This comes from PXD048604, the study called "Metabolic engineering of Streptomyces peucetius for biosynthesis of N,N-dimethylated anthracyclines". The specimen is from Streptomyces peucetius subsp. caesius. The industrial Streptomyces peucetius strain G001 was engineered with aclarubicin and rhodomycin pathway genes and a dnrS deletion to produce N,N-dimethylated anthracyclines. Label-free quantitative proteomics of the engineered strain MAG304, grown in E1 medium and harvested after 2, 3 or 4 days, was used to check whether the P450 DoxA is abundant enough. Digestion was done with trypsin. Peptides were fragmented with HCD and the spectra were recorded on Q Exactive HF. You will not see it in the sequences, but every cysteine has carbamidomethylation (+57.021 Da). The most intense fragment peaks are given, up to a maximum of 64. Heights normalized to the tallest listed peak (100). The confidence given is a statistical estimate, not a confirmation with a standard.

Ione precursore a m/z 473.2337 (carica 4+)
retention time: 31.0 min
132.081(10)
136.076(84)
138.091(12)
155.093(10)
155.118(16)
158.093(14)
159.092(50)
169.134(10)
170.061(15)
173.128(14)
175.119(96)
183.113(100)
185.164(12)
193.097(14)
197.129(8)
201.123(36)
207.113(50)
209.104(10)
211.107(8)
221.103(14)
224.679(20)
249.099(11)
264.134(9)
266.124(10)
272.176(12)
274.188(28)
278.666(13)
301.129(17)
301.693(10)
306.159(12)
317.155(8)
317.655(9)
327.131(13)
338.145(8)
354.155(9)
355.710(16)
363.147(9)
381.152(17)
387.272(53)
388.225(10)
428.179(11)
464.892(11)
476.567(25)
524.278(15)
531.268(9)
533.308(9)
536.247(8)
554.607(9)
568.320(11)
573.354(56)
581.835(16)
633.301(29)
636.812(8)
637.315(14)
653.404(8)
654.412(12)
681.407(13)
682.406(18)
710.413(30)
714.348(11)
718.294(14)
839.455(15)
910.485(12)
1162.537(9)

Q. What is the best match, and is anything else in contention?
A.
* EVAYHQDHAEHWLVR [0.99]

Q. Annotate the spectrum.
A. 136.076 imm(Y) | 158.093 y1-17 | 159.092 imm(W) | 175.119 y1 | 201.123 a2 | 209.104 internal-HA | 211.107 b2-18 | 266.124 internal-HQ | 274.188 y2 | 278.666 y4-17^2+ | 301.129 internal-YH | 338.145 internal-HAE | 355.710 y5^2+ | 381.152 internal-HQD | 387.272 y3 | 476.567 y11^3+ | 524.278 y8^2+ | 554.607 y13^3+ | 573.354 y4 | 636.812 y10-18^2+ | 637.315 y10-17^2+ | 710.413 y5 | 714.348 y11^2+ | 839.455 y6 | 910.485 y7